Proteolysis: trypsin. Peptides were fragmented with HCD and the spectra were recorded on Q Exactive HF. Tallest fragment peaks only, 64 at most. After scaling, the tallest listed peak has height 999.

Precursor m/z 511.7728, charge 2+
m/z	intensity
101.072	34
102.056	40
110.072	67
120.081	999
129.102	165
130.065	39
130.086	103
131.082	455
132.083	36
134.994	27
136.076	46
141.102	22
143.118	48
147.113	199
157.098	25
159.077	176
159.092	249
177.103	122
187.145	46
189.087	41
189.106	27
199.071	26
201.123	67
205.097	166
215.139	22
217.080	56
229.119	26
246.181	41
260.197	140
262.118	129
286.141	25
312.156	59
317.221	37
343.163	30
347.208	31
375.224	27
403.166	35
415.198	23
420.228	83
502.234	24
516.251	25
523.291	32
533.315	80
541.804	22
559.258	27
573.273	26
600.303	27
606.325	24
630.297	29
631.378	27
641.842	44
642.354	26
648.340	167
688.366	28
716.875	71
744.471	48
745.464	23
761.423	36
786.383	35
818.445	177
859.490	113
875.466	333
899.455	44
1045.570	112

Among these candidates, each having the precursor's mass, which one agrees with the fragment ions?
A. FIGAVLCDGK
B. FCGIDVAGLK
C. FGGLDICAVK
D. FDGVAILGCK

The answer is C.

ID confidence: 0.99
Assigned peaks:
y(1) 147.113
y(2) 246.181
y(3) 317.221
y(4) 420.228
y(5) 533.315
y(6) 648.340
y(7) 761.423
y(8) 818.445
y(9) 875.466
b(2) 205.097
b(3) 262.118
y(1)-H2O 129.102
y(1)-NH3 130.086
a(2) 177.103
int. LD-CO 201.123
int. LD 229.119
int. GLD 286.141
int. GGLD 343.163
int. DICA 403.166
imm(F) 120.081